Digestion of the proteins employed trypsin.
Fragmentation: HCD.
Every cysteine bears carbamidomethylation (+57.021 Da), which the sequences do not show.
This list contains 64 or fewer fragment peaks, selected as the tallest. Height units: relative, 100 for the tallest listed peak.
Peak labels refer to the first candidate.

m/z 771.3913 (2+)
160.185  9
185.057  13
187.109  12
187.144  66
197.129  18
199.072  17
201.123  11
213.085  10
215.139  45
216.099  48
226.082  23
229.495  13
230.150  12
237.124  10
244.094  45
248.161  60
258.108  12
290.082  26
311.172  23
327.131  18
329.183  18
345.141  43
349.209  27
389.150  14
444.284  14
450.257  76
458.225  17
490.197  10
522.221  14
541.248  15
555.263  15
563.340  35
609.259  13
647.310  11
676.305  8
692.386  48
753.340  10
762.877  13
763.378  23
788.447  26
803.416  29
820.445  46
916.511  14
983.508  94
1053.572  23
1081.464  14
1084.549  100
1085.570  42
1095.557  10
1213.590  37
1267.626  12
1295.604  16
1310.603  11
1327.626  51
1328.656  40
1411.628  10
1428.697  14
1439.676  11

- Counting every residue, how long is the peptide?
  The peptide is 13 residues long.

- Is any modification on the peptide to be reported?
  No, nothing to report.

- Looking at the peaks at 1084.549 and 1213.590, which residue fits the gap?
  The gap is 129.041, which matches glutamate (E), residue mass 129.043.

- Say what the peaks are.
  187.144 a2 | 197.129 b2-H2O | 215.139 b2 | 216.099 TN internal | 226.082 NE-H2O internal | 230.150 y2-H2O | 244.094 NE internal | 248.161 y2 | 258.108 QE internal | 311.172 b3-H2O | 327.131 TNE-H2O internal | 329.183 b3 | 345.141 TNE internal | 349.209 y3 | 450.257 y4 | 458.225 b4 | 522.221 ETYQ internal | 563.340 y5 | 692.386 y6 | 762.877 precursor-NH3^2 | 763.378 precursor-NH3^2 isotope | 803.416 y7-NH3 | 820.445 y7 | 983.508 y8 | 1084.549 y9 | 1213.590 y10 | 1310.603 y11-NH3 | 1327.626 y11 | 1428.697 y12

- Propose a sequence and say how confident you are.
  * LTNETYQEITTTK: firm

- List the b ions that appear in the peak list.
  b2, b3 and b4.